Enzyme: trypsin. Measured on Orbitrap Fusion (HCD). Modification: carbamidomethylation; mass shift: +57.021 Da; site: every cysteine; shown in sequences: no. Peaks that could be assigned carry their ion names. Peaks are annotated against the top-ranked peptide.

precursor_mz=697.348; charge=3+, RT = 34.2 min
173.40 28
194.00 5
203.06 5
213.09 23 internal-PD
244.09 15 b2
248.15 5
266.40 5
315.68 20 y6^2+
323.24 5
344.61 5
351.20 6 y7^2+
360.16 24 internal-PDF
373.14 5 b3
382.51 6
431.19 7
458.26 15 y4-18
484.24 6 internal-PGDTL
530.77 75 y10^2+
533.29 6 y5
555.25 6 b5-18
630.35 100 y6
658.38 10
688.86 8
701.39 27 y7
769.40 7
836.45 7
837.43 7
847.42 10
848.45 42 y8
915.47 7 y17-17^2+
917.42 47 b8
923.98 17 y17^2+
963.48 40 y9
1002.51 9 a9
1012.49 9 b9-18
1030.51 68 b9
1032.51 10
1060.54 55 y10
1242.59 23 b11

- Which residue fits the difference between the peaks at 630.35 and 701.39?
  The two peaks differ by 71.04; this matches alanine (A), residue mass 71.04.

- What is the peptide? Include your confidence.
  DQESLKTDIPDFAPGDTLK
Conf.: almost certain, 99%